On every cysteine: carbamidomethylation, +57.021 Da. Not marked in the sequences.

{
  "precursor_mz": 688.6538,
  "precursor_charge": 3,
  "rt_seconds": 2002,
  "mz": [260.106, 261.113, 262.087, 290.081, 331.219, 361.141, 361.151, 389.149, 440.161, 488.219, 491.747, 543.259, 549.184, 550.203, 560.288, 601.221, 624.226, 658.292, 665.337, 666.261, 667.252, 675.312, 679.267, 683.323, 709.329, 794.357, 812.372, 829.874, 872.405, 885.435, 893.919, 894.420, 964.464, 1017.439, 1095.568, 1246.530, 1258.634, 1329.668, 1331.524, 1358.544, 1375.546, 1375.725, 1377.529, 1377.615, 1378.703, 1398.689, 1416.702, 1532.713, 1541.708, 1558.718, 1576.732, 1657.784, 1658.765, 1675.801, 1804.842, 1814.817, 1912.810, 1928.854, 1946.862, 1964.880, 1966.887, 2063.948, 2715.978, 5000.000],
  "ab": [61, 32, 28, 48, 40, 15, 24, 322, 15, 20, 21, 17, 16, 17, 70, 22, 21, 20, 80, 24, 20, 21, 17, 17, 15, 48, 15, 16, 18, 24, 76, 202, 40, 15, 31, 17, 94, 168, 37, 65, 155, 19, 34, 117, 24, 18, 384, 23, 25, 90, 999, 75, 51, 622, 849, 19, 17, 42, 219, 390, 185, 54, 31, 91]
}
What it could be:
1. VCEVCSAYLGIHDNDRR, 99%
Formula: C84H134N28O29S2
Theoretical neutral mass: 2062.9313 Da
Matched intensity: 81%
Cleavages seen: 13 of 16
Residues the ladder does not order: G10-I11, N14-D15
Assigned peaks:
331.219	y2 +RR
560.288	y4 +ND
675.312	y5 +D
812.372	y6 +H
491.747	y8++ +GI
1095.568	y9 +L
1258.634	y10 +Y
1329.668	y11 +A
665.337	y11++
1416.702	y12 +S
1576.732	y13 +C
1675.801	y14 +V
1804.842	y15 +E
1964.880	y16 +C
260.106	b2 +VC
389.149	b3 +E
488.219	b4 +V
543.259	y4-NH3
658.292	y5-NH3
794.357	y6-H2O
964.464	y8-H2O
1398.689	y12-H2O
1558.718	y13-H2O
1657.784	y14-H2O
1658.765	y14-NH3
893.919	y15-H2O++
894.420	y15-NH3++
1946.862	y16-H2O
361.151	a3
2063.948	precursor
262.087	internal CE-CO
290.081	internal CE
549.184	internal CEVC

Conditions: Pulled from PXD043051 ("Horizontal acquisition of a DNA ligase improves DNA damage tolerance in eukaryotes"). organism=Adineta vaga. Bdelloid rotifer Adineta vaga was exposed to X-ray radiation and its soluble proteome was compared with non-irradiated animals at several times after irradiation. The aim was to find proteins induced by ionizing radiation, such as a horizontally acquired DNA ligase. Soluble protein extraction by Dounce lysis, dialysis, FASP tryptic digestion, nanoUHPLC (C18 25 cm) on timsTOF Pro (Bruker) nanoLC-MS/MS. Sample details: material: whole animal soluble protein extract. Protease for the digest: trypsin. Data were collected on timsTOF Pro.